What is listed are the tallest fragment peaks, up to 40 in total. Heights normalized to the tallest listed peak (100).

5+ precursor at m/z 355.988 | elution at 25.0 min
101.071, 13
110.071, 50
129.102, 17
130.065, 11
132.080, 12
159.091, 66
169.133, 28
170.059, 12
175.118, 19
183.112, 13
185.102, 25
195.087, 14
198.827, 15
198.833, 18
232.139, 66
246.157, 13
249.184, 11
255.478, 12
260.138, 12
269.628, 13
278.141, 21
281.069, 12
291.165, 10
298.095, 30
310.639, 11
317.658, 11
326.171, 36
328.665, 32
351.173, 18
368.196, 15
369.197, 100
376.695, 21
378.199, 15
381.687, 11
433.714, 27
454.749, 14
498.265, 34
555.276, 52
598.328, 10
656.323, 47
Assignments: {"175.12": "y1 +R", "232.14": "y2 +G", "369.20": "y3 +H", "185.10": "y3++", "555.28": "y4 +W", "278.14": "y4++", "656.32": "y5 +T", "328.67": "y5++", "378.20": "y6++ +V", "269.63": "y4-NH3++", "433.71": "y7-NH3++", "195.09": "internal HG", "298.10": "internal C[+57.0215]H", "101.07": "immonium Q", "110.07": "immonium H", "159.09": "immonium W"}
Candidate: IC[+57.0215]HGKPVTQVTWHGR
Match probability: 90%
Chemical formula: C78H122N26O20S
Calculated monoisotopic mass: 1774.9049 Da
Share of listed intensity explained: 61%
Source protein: Ribosome biogenesis protein BOP1 (BOP1, Q14137)
Taxon: Homo sapiens

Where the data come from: The analysed material came from Homo sapiens. Conditions of this sample: strain: HEK293; material: cells; method: SILAC labelling; fraction: 05. The protein sample was treated with trypsin for digestion. The peptide ions were fragmented by HCD.